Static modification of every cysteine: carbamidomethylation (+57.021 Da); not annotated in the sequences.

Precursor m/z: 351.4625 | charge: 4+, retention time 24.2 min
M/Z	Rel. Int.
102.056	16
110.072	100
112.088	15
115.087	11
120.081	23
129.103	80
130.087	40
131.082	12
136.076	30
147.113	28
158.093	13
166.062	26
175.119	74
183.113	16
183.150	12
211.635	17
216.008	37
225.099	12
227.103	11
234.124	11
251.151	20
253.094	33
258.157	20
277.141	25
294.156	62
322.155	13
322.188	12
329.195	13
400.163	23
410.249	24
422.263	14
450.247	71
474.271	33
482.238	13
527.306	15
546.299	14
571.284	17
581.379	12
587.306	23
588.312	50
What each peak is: 147.113 (y1), 422.263 (b3), 211.635 (b3++), 129.103 (y1-H2O), 130.087 (y1-NH3), 277.141 (b2-NH3), 251.151 (b4-H2O++), 102.056 (imm. E), 110.072 (imm. H), 112.088 (imm. R-NH3)
Top candidate: HRKPELERPIK (confidence 0.60)

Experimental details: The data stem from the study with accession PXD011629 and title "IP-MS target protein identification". Proteins were subjected to digestion with trypsin. The fragmentation method was HCD.